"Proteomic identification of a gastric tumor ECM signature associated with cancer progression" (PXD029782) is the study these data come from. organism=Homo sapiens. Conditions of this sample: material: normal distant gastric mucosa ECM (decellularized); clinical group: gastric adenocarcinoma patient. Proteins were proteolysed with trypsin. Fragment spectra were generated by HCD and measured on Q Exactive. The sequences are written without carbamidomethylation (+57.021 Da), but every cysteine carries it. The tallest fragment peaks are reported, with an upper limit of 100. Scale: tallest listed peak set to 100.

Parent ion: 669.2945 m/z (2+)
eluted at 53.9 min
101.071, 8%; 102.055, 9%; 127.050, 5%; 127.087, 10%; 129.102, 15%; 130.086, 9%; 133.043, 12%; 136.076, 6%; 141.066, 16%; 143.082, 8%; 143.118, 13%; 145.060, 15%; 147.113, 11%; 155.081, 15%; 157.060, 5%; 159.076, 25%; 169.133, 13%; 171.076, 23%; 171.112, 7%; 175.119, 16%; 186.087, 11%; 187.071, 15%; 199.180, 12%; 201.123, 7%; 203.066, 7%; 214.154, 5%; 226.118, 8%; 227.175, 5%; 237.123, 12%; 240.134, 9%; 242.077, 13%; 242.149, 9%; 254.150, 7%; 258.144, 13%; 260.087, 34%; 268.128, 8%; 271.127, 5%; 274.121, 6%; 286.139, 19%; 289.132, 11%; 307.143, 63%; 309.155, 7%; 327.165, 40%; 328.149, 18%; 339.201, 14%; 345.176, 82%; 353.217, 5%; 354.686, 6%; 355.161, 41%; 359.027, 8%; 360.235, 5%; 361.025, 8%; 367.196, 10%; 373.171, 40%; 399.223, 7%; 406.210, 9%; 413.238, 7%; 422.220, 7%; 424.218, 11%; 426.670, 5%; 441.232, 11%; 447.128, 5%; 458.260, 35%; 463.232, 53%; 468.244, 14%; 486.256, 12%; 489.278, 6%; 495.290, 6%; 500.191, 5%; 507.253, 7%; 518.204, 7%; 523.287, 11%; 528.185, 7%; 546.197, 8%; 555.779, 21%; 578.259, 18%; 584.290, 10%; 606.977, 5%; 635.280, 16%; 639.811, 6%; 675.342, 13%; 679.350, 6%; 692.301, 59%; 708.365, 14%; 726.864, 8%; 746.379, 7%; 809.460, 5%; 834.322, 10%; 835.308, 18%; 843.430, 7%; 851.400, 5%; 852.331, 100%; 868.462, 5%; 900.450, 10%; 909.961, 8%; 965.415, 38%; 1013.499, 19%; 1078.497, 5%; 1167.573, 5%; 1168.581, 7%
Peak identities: y1 +K = 147.113, y2 +C = 307.143, y3 +V = 406.210, y4 +G = 463.232, y5 +N[Deamidated] = 578.259, y6 +G = 635.280, y7 +G = 692.301, y8 +C = 852.331, y8²⁺ = 426.670, y9 +I = 965.415, y10 +L = 1078.497, b2 +SN[Deamidated] = 203.066, b3 +G = 260.087, b4 +L = 373.171, b5 +I = 486.256, y1-H2O = 129.102, y1-NH3 = 130.086, y2-H2O = 289.132, y8-NH3 = 835.308, b3-H2O = 242.077, b4-H2O = 355.161, b5-H2O = 468.244, a4 = 345.176, a5 = 458.260, int(N[Deamidated]GL) = 286.139, int(N[Deamidated]GLI) = 399.223, immonium C(cam) = 133.043
Suggested sequence: SN[Deamidated]GLICGGN[Deamidated]GVCK (prob. 0.99)
Mods: deamidation on N2 and deamidation on N9 | Chemical formula: C52H88N16O21S2 | Calculated monoisotopic mass: 1336.5751 Da | Explained intensity: 51% | Backbone bonds with an ion: 11 of 12 | From protein: Integrin beta-1 (ITGB1, P05556) | Protein's organism: Homo sapiens | Precursor neutral mass: 1336.574 Da | Residues the ladder does not order: S1-N2